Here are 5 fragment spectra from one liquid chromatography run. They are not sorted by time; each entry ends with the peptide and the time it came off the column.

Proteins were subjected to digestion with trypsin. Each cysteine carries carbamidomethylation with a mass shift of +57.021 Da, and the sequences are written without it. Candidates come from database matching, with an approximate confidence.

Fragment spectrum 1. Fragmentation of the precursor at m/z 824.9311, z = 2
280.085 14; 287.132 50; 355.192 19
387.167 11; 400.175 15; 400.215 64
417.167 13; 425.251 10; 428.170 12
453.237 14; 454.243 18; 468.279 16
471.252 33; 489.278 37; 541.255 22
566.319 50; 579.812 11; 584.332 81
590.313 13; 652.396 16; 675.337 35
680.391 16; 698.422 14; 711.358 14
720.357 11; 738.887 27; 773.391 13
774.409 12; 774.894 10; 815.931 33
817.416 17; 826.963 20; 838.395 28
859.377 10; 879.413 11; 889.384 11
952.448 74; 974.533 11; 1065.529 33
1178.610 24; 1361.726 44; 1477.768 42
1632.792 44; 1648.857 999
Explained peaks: y4 at 489.278, y6 at 675.337, y7 at 838.395, y8 at 952.448, y9 at 1065.529, y10 at 1178.610, y13(2+) at 738.887, y14(2+) at 774.409, b3 at 287.132, b4 at 400.215, b5 at 471.252, b6 at 584.332, b9 at 974.533, b5-H2O at 453.237, b6-H2O at 566.319, b7-NH3 at 680.391, p-H2O(2+) at 815.931, p at 1648.857
Interpretation: TANIALLNYADGEKR
Est. probability: 99%
Recorded at 39.5 min

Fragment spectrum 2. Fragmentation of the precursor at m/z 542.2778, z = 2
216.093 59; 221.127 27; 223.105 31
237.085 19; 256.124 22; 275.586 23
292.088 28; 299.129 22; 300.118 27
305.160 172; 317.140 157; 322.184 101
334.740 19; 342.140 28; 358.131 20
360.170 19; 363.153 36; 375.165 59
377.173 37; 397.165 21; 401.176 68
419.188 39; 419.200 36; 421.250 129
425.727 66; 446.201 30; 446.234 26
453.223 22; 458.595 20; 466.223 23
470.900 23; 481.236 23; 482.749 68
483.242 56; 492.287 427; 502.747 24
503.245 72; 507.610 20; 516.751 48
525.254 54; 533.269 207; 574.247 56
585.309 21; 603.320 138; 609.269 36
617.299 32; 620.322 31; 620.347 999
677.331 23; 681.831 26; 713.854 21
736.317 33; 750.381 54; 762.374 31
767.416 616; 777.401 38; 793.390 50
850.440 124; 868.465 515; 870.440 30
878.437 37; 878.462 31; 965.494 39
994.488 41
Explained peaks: y2 at 322.184, y3 at 421.250, y4 at 492.287, y5 at 620.347, y6 at 767.416, y7 at 868.465, b2 at 216.093, b3 at 317.140, b7 at 762.374, y2-NH3 at 305.160, y5-NH3 at 603.320, y6-NH3 at 750.381, y7-H2O at 850.440, y7-H2O(2+) at 425.727, y8-NH3 at 965.494, y8-H2O(2+) at 482.749, y8-NH3(2+) at 483.242, b3-H2O at 299.129, b3-NH3 at 300.118, b4-H2O at 446.201, b5-H2O at 574.247, p-H2O(2+) at 533.269, int. FQAV at 446.234
Interpretation: TNTFQAVFR
Est. probability: 99%
Recorded at 35.6 min

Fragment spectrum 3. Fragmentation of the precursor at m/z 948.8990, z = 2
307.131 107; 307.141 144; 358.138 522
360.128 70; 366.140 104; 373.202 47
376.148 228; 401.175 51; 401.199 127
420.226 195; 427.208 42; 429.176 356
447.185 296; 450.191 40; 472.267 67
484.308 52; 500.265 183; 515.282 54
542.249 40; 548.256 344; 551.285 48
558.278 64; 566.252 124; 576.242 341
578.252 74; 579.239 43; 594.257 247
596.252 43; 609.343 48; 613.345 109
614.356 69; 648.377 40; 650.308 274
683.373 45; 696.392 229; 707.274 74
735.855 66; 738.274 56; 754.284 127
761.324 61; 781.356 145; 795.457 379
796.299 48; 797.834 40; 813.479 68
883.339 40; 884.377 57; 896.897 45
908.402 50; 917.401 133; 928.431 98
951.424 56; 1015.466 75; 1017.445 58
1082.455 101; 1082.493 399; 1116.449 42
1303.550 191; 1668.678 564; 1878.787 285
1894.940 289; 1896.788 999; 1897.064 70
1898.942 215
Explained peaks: y2 at 307.141, y3 at 420.226, y5 at 650.308, y6 at 781.356, y7 at 928.431, y8 at 1015.466, y10 at 1303.550, y12(2+) at 761.324, y13 at 1668.678, y14(2+) at 884.377, b3 at 376.148, b4 at 447.185, b5 at 594.257, b6 at 754.284, b9 at 1116.449, b3-H2O at 358.138, b4-H2O at 429.176, b5-H2O at 576.242, p at 1896.788
Interpretation: EVM[Oxidation]AFCQSFMTELCK
Est. probability: 99%
Recorded at 63.2 min

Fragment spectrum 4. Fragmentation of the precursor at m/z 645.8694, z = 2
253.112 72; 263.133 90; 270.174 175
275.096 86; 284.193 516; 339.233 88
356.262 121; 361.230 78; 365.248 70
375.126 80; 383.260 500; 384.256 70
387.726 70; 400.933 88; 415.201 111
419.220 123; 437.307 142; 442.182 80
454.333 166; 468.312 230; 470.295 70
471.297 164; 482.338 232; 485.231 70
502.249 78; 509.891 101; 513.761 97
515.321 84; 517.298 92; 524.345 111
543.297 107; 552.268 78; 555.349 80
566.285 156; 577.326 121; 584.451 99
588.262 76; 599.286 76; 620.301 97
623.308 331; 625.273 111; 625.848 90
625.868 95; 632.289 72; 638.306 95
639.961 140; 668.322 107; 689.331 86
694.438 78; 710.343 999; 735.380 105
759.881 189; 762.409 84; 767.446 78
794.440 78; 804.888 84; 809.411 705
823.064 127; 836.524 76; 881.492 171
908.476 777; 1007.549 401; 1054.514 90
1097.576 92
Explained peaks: y5 at 419.220, y6 at 566.285, y7 at 623.308, y8 at 710.343, y9 at 809.411, y10 at 908.476, y11 at 1007.549, b3 at 284.193, b4 at 383.260, b5 at 482.338, b4-H2O at 365.248, a5 at 454.333
Interpretation: GILVVVSGFSGAGK
Est. probability: 99%
Recorded at 58.9 min

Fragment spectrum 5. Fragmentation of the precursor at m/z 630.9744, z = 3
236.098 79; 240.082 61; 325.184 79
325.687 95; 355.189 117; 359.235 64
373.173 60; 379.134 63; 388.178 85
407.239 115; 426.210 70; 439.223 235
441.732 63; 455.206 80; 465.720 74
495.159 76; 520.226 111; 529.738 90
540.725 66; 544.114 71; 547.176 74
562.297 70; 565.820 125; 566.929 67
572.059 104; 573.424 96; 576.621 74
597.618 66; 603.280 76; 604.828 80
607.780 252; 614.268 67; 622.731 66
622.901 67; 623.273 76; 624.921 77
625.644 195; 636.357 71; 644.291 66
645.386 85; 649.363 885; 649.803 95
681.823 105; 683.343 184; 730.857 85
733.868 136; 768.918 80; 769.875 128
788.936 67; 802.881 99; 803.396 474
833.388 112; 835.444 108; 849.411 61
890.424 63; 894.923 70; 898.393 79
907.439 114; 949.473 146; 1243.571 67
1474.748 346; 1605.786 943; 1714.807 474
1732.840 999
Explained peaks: y3 at 439.223, y5 at 649.363, y5(2+) at 325.184, y6 at 835.444, y7 at 949.473, y10(2+) at 681.823, y12(2+) at 802.881, y13 at 1732.840, y13-H2O at 1714.807, b9-NH3(2+) at 520.226
Interpretation: SAQELFHENWPIYTR
Est. probability: 99%
Recorded at 56.4 min